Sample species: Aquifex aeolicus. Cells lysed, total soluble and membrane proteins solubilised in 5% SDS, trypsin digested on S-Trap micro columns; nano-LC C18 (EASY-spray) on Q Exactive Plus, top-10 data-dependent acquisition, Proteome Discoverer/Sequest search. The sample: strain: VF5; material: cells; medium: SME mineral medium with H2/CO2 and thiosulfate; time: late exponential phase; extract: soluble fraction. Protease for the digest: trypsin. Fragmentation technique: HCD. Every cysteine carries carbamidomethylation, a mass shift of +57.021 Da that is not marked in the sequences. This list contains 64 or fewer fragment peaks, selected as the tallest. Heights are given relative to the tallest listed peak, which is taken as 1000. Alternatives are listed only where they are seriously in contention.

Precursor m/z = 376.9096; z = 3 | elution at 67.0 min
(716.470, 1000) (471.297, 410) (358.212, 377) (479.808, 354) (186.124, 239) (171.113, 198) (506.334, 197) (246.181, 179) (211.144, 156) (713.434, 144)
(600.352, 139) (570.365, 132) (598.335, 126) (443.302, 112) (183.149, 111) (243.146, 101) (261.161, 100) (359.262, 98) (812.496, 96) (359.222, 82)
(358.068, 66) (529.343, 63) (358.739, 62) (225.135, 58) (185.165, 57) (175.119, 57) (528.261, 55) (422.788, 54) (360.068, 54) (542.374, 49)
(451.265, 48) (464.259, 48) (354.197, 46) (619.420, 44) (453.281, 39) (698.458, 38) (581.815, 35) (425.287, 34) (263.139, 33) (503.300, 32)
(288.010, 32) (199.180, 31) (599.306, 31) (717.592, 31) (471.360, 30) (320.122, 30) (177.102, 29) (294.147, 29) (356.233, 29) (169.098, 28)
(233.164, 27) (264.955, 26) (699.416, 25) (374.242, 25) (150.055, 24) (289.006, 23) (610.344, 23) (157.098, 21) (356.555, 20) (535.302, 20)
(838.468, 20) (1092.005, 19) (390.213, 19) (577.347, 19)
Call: AVGGKPIFLVK
Certainty: very high, 99%
Modifications: none; Molecular formula: C55H93N13O12; Calculated monoisotopic mass: 1127.7067 Da; Bonds covered: 8 of 10; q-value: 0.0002; From protein: Glutamate-1-semialdehyde 2,1-aminomutase (hemL, O66998); Position in protein: 27-37; Protein's organism: Aquifex aeolicus; Observed mass: 1127.707 Da; Residues the ladder does not order: V10-K11
Identified fragments: VG internal = 157.098, b2 = 171.113, PI-28 internal = 183.149, GK internal = 186.124, PI internal = 211.144, IF-28 internal = 233.164, GGK internal = 243.146, y2 = 246.181, IF internal = 261.161, PIF internal = 358.212, y6^2+ = 358.739, y3 = 359.262, IFL internal = 374.242, y7^2+ = 422.788, y9-17^2+ = 471.297, y9^2+ = 479.808, y4 = 506.334, y10^2+ = 529.343, PIFLV internal = 570.365, y5 = 619.420, y6 = 716.470